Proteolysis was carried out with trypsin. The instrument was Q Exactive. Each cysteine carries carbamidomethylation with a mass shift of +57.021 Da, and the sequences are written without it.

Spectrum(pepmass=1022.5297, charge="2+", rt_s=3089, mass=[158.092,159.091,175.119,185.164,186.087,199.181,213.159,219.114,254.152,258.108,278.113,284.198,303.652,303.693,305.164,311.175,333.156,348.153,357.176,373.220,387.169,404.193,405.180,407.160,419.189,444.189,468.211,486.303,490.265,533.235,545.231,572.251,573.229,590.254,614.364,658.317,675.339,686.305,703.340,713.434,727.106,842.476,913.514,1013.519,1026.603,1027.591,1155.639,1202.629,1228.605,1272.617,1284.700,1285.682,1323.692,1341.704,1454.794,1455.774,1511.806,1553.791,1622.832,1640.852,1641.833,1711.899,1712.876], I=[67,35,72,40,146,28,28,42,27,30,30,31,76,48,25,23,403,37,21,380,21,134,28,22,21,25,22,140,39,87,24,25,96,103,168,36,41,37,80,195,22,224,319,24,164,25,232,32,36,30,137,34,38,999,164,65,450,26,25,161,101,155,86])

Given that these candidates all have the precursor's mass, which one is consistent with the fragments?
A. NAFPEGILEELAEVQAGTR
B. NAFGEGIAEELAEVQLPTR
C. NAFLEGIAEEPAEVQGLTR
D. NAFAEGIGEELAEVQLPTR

Which one? D, NAFAEGIGEELAEVQLPTR.

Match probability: 99%
What each peak is: 1341.704 = y12, 1511.806 = y14, 333.156 = b3, 373.220 = y3, 913.514 = y8, 1155.639 = y10, 842.476 = y7, 713.434 = y6, 614.364 = y5, 1454.794 = y13, 1026.603 = y9, 1640.852 = y15, 1711.899 = y16, 186.087 = b2, 486.303 = y4, 1284.700 = y11, 404.193 = b4, 590.254 = b6, 573.229 = b6-NH3, 533.235 = b5, 703.340 = b7, 175.119 = y1, 158.092 = a2, 219.114 = internal AF, 1323.692 = y12-H2O, 686.305 = b7-NH3, 258.108 = internal AEG, 405.180 = internal FAEG, 1622.832 = y15-H2O, 572.251 = b6-H2O, 305.164 = a3, 1013.519 = prec-H2O^2, 387.169 = b4-NH3, 357.176 = internal EVQ